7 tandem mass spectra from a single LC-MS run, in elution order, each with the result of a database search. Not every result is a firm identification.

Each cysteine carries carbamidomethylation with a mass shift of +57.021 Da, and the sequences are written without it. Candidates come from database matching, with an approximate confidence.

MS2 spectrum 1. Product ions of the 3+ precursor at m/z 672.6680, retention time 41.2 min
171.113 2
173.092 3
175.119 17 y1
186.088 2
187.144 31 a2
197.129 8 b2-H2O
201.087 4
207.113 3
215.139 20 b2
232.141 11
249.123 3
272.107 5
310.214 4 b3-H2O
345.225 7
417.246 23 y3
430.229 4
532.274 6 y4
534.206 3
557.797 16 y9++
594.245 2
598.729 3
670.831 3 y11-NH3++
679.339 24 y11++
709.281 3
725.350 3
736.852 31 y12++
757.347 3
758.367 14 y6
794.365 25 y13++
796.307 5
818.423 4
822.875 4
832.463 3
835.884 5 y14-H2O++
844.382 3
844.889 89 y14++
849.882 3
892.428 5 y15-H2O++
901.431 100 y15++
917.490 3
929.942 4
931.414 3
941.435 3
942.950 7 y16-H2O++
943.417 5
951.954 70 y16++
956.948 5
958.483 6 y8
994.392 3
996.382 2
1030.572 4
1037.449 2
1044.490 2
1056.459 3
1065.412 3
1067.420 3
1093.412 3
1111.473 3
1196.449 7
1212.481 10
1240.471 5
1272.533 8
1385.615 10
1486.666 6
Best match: ITITN[+0.9840]DQN[+0.9840]RLSPEDIER (confidence 0.95)
Theoretical neutral mass: 2014.9807 Da | Precursor error: +0.7 ppm | Intensity explained: 74% | Measured neutral mass: 2014.982 Da

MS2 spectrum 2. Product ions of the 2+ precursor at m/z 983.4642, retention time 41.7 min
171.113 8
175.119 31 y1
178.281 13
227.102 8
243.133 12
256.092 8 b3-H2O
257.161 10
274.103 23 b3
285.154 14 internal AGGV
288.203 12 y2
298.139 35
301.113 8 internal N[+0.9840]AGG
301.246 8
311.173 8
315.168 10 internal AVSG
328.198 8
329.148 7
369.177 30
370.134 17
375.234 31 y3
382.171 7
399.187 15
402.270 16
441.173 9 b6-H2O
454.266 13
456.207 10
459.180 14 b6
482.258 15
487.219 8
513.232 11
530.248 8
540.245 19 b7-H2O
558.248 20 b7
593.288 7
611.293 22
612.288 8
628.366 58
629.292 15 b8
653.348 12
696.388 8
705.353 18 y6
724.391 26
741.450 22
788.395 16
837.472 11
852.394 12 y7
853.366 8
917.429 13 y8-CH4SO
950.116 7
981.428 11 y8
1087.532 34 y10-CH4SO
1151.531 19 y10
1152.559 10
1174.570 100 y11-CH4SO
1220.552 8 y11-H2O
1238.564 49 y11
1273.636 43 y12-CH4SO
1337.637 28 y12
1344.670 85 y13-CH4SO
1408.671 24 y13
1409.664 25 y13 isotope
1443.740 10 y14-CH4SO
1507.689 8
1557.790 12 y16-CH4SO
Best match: ASN[+0.9840]AGGVAVSGLEM[+15.9949]SQN[+0.9840]SLR (confidence 0.90)
Theoretical neutral mass: 1964.9109 Da | Precursor error: +1.5 ppm | Intensity explained: 59% | Measured neutral mass: 1964.914 Da

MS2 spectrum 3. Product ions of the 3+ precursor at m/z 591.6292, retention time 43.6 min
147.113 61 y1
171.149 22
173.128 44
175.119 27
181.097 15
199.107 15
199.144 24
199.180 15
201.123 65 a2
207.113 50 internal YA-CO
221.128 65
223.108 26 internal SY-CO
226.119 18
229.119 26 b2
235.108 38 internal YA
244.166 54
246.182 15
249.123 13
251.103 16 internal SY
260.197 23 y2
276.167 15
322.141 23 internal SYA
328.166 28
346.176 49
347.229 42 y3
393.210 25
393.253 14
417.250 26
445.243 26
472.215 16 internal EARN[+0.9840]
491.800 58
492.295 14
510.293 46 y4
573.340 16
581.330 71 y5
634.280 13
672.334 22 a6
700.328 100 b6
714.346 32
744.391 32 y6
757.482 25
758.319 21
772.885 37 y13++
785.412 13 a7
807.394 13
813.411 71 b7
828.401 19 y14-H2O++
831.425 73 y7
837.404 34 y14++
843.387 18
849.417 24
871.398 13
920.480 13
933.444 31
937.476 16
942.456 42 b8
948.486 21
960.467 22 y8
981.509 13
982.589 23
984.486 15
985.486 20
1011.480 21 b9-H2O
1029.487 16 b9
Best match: VEARN[+0.9840]ELESYAYSLK (confidence 0.95)
Theoretical neutral mass: 1771.8628 Da | Precursor error: +1.6 ppm | Intensity explained: 53% | Measured neutral mass: 1771.866 Da

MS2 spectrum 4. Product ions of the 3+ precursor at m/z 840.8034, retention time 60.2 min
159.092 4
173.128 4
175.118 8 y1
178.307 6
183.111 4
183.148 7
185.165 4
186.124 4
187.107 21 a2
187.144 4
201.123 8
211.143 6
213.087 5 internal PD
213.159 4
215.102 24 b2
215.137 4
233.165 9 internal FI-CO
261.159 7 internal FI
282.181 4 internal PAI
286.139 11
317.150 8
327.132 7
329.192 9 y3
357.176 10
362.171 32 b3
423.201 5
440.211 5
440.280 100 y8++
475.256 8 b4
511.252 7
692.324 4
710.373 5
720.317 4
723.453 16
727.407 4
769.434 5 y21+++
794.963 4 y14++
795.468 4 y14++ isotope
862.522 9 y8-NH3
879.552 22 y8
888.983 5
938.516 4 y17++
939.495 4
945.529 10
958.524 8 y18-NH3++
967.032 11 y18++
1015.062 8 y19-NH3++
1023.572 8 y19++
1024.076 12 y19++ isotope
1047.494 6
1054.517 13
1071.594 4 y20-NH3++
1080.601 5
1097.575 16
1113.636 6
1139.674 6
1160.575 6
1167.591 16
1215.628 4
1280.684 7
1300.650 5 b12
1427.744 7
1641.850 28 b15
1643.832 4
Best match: N[+0.9840]VFIIGATN[+0.9840]RPDIIDPAILRPGR (confidence 0.90)
Theoretical neutral mass: 2519.3860 Da | Precursor error: +0.9 ppm | Intensity explained: 58% | Measured neutral mass: 2519.388 Da

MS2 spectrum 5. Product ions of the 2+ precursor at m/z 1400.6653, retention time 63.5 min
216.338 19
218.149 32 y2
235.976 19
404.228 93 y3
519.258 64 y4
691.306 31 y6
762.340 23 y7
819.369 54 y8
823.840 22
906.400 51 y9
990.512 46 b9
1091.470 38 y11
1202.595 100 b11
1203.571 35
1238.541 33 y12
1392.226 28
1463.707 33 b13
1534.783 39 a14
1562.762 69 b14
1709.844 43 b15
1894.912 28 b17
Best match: SGPFGQLFRPDNFVFGQSGAGN[+0.9840]N[+0.9840]WAK (confidence 0.45) or SGPFGQIFRPDNFVFGQSGAGN[+0.9840]N[+0.9840]WAK (confidence 0.45)
Measured neutral mass: 2799.316 Da

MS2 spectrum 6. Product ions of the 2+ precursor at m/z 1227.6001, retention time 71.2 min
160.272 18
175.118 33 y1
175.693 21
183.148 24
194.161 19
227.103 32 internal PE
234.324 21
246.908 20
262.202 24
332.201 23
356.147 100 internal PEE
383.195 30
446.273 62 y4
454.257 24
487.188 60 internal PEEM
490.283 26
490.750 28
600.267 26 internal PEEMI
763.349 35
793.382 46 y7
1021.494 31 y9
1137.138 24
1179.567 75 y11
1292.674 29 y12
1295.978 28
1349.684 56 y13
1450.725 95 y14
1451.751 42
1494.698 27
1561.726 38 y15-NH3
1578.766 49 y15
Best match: IYPEEMIQTGISAIDTMN[+0.9840]SIAR (confidence 0.90)
Theoretical neutral mass: 2453.1818 Da | Precursor error: +1.6 ppm | Intensity explained: 63% | Measured neutral mass: 2453.186 Da

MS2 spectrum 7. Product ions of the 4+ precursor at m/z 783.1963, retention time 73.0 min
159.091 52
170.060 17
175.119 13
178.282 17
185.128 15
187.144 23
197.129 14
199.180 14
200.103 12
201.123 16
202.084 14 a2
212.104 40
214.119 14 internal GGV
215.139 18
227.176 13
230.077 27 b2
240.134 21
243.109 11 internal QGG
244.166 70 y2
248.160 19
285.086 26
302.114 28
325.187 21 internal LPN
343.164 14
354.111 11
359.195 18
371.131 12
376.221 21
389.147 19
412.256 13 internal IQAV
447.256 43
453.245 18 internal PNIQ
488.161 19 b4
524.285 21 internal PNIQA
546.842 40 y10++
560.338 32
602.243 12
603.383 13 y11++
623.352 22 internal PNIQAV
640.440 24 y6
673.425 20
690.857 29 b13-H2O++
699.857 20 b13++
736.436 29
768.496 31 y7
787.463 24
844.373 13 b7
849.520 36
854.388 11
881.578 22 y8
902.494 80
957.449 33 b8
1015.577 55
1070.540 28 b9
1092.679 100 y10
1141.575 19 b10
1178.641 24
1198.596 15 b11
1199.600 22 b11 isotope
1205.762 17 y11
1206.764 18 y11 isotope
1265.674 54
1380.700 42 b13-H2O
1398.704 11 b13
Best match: NDEELN[+0.9840]KLLAGVTIAQGGVLPNIQAVLLPK picked at isotope +1 (confidence 0.90)
Theoretical neutral mass: 3127.7493 Da | Intensity explained: 46% | Measured neutral mass: 3128.756 Da (M+1 peak)

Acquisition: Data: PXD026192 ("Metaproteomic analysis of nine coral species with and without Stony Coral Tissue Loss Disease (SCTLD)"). Sample conditions: organism: Dichocoenia stokesii; material: coral nubbin (tissue with skeleton). Proteins were proteolysed with trypsin. The instrument in this experiment was Orbitrap Fusion Lumos.